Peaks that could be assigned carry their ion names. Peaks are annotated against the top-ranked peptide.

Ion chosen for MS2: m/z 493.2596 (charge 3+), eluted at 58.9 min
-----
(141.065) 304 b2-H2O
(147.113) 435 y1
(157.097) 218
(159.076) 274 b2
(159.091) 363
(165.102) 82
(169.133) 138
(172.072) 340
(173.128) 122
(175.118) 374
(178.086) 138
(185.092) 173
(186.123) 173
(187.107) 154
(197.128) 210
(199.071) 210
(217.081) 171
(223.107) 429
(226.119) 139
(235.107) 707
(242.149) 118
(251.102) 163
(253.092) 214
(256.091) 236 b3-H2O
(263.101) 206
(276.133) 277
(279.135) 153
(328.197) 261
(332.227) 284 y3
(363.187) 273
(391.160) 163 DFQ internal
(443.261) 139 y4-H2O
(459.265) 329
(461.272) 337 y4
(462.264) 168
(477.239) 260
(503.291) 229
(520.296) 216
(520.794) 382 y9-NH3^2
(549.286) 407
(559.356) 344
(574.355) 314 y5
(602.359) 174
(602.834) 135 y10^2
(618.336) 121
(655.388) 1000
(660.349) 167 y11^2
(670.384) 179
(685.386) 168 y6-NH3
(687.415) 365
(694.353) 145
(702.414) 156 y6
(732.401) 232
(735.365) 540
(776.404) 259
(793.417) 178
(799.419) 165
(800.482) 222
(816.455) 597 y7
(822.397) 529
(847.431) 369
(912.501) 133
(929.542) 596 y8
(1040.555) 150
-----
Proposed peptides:
#1 GTDFQLNQLQ[+0.9840]GKK (0.99)
Mods: deamidation on Q10
Chemical formula: C64H104N18O22
Calculated mass: 1476.7573 Da
Intensity explained: 27%
Order not shown by the fragments: G1-T2, F4-Q5, G11-K12

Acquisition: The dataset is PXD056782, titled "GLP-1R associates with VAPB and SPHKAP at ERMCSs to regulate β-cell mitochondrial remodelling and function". In terms of species, the sample is from Rattus norvegicus. The digest was prepared with trypsin. These are HCD spectra acquired on Q Exactive.